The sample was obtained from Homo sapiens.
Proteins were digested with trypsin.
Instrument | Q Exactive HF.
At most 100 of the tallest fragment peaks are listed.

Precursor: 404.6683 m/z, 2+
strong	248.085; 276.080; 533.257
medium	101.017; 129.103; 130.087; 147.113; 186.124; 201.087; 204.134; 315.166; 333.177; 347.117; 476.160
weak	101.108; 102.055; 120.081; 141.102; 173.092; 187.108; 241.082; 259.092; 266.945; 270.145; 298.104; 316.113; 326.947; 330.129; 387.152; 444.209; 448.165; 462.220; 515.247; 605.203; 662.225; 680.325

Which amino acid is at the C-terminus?
K, that is, lysine.

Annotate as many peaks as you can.
101.108 -> K immonium, 102.055 -> E immonium, 129.103 -> y1-H2O, 130.087 -> y1-NH3, 147.113 -> y1, 186.124 -> y2-H2O, 187.108 -> y2-NH3, 204.134 -> y2, 298.104 -> EEG-H2O internal, 315.166 -> y3-H2O, 316.113 -> EEG internal, 333.177 -> y3, 347.117 -> b4, 444.209 -> y4-H2O, 448.165 -> a5, 462.220 -> y4, 476.160 -> b5, 605.203 -> b6, 662.225 -> b7

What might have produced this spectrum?
GSSDEEGK
How sure: high

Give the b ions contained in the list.
b4, b5, b6 and b7.

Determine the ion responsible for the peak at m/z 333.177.
Peak at m/z 333.177, assigned y3: the last 3 residues (EGK), charge 1+.

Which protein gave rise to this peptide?
Hepatoma-derived growth factor (HDGF, P51858), residues 131 to 138.